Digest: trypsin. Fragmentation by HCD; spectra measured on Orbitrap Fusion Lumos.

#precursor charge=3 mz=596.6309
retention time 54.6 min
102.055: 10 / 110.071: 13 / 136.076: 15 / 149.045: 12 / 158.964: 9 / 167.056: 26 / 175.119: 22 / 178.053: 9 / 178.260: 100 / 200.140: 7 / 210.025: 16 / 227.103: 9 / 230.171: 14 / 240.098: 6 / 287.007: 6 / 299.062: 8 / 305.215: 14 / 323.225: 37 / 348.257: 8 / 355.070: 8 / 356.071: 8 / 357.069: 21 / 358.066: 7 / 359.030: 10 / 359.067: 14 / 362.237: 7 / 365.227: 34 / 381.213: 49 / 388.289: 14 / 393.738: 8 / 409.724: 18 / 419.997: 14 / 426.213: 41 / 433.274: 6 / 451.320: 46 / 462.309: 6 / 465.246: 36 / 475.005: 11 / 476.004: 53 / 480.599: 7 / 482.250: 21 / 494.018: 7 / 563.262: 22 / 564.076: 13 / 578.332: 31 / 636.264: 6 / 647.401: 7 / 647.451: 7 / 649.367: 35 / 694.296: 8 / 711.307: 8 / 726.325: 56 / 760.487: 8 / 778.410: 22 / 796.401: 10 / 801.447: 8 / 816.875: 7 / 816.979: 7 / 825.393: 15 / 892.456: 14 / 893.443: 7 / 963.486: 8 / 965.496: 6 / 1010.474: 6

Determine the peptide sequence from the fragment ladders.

Precursor (3+) at m/z 596.6309: neutral mass 1786.871 Da.

y series, read from the C-terminus, beginning at water plus a proton (19.018):
y1 175.119: +156.101 = R
y ion 563.262: +388.143 = a gap of unknown composition
y ion 726.325: +163.063 = Y
y ion 825.393: +99.068 = V
y ion 1010.474: +185.081 = a gap (could be A + N, or G + Q, in either order)
MH+ minus the last y ion: 777.40 = a gap of unknown composition

b series, read from the N-terminus, starting from a proton (1.007):
b1 465.246: +464.239 = C(+57.02) with the terminal +304.21
b2 578.332: +113.086 = L/I
b3 649.367: +71.035 = A
b4 778.410: +129.043 = E
b5 892.456: +114.046 = N
b6 963.486: +71.030 = A

So far the sequence reads (tmtpro)-C(cam)LAENAVY[388.143 Da]R, with masses in place of the unread parts. Mass does not tell L from I, so L stands for either.

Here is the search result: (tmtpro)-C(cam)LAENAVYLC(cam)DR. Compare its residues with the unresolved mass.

388.143 = LC(cam)D (calculated 388.142)
Calculated mass 1786.867 Da; observed 1786.871 Da.

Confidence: 99%
Fragment matches:
175.119	y1
563.262	y4
726.325	y5
825.393	y6
1010.474	y8
465.246	b1
578.332	b2
649.367	b3
778.410	b4
892.456	b5
963.486	b6
102.055	imm E
136.076	imm Y
305.215	cleaved tag